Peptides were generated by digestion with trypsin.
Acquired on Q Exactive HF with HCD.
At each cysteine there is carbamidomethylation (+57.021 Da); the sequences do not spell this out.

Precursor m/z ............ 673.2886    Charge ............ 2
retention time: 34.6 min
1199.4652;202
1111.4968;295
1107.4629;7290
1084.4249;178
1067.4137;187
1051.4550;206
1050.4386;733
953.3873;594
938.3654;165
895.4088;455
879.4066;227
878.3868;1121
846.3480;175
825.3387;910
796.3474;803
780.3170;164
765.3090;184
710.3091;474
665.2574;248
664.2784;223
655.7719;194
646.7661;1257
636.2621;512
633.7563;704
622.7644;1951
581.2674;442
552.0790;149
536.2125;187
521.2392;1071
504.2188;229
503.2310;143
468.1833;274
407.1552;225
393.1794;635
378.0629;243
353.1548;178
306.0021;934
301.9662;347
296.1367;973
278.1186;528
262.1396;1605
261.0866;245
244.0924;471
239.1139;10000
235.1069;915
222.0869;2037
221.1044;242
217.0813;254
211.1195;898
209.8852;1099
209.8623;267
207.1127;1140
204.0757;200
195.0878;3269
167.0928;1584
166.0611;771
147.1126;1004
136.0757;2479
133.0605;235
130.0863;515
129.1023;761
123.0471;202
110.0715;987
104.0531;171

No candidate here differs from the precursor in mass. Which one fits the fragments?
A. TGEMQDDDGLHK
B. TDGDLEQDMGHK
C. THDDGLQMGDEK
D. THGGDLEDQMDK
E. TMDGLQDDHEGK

THGGDLEDQMDK, listed as D. b and y ions matched to peaks: 3 for A, 4 for B, 5 for C, 20 for D and 3 for E.

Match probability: 99%
Ion assignments: 147.1126 [y(1)]; 262.1396 [y(2)]; 393.1794 [y(3)]; 521.2392 [y(4)]; 636.2621 [y(5)]; 765.3090 [y(6)]; 878.3868 [y(7)]; 1050.4386 [y(9)]; 1107.4629 [y(10)]; 622.7644 [y(11)^2+]; 239.1139 [b(2)]; 296.1367 [b(3)]; 353.1548 [b(4)]; 468.1833 [b(5)]; 581.2674 [b(6)]; 710.3091 [b(7)]; 825.3387 [b(8)]; 953.3873 [b(9)]; 1084.4249 [b(10)]; 1199.4652 [b(11)]; 129.1023 [y(1)-H2O]; 130.0863 [y(1)-NH3]; 503.2310 [y(4)-H2O]; 221.1044 [b(2)-H2O]; 1067.4137 [b(10)-NH3]; 211.1195 [a(2)]; 664.2784 [p-H2O^2+]; 167.0928 [int. HG-CO]; 195.0878 [int. HG]; 244.0924 [int. DQ]; 104.0531 [imm M]; 110.0715 [imm H]